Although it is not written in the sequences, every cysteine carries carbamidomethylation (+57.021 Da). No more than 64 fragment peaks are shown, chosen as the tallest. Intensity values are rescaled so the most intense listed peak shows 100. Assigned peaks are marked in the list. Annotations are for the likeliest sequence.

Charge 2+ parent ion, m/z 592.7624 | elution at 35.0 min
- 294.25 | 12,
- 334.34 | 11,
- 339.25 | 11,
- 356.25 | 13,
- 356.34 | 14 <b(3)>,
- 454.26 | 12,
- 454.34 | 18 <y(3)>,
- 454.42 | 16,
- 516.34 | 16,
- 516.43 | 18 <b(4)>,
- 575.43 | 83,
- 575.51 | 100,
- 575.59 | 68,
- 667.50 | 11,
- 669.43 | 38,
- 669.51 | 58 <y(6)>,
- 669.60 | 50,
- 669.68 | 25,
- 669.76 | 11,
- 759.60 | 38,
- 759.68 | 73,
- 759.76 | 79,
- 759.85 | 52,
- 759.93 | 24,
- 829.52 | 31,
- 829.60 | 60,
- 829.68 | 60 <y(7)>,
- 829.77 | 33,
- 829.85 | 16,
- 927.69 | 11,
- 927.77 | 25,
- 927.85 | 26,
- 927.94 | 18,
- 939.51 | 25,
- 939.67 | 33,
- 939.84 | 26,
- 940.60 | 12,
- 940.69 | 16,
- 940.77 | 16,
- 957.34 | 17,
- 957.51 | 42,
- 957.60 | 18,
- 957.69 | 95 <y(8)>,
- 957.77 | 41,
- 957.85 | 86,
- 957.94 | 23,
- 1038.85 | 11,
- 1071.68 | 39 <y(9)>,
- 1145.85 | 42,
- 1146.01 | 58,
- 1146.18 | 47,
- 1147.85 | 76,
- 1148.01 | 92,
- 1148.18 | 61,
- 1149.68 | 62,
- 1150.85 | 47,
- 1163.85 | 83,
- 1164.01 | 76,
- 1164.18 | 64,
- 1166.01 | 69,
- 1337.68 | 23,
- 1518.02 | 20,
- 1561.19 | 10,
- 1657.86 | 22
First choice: LNQCSGACFK 90%
Modified residues: only the fixed ones; Mass error: -1.0 ppm; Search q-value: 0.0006; Protein: UvrABC system protein C (uvrC, Q6MTU8); Protein positions: 162-171; Measured neutral mass: 1183.510 Da; Peptide ends: one end was not made by the enzyme

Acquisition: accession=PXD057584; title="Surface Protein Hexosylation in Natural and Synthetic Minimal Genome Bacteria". The study covers Mycoplasmoides genitalium G37 and Mycoplasma mycoides subsp. capri str. GM12. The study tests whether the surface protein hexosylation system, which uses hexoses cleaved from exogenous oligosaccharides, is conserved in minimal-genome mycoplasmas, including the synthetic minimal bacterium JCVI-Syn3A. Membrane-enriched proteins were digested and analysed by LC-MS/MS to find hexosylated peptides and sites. Sample details: strain: JCVI-Syn3A; material: membrane-enriched cell fraction; genotype: synthetic minimal genome; medium: SP4 medium with 3 mg/mL maltose; time: stationary phase; extract: trypsin/Lys-C digest, C18 cleanup. The digestion used trypsin. Tandem mass spectra were obtained on LTQ Orbitrap Velos Pro. Fragment m/z values are accurate only to about 0.5.